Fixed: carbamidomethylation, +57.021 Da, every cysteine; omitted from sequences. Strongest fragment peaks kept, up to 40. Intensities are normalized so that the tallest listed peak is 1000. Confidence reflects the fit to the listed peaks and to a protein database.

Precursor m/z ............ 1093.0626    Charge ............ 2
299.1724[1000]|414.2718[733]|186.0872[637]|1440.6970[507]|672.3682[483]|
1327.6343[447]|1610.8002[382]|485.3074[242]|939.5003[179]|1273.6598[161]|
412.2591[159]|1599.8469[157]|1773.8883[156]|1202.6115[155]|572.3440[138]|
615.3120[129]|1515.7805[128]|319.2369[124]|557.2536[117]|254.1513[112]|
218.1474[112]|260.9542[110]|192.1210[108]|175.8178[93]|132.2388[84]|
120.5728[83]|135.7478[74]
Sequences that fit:
- ANLLYGIIDASN[Deamidated]GFYSAPVAK [probable, 95%]
PTMs: deamidation on N12
Matched intensity: 71%
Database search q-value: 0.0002
From protein: Phosphoserine aminotransferase (LOC113500574, A0A7E5W997)
Location: 270-290
Organism: Trichoplusia ni
Stretches of unproven order: A1-N2, G6-I7, D9-N12, G13-Y15, P18-V19, A20-K21
Fragment ions:
299.1724[1000] b3|414.2718[733] y4|186.0872[637] b2|1440.6970[507] y14|672.3682[483] n/a|
1327.6343[447] y13|1610.8002[382] y16|485.3074[242] y5|939.5003[179] y9|1273.6598[161] n/a|
412.2591[159] b4|1599.8469[157] n/a|1773.8883[156] y17|1202.6115[155] n/a|572.3440[138] y6|
615.3120[129] b6-NH3|1515.7805[128] n/a|319.2369[124] n/a|557.2536[117] n/a|254.1513[112] n/a|
218.1474[112] y2|260.9542[110] n/a|192.1210[108] n/a|175.8178[93] n/a|132.2388[84] n/a|
120.5728[83] n/a|135.7478[74] n/a

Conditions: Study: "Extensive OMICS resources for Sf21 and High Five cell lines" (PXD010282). The study covers Spodoptera frugiperda and Trichoplusia ni. The sample: strain: High Five; material: cells; extract: tryptic peptides, high pH reversed-phase prefractionated; method: MaxQuant Andromeda peak list, HCD FTMS. The peptides result from digestion with trypsin. Fragment m/z values are singly charged equivalents where a charge could be assigned, and as recorded otherwise.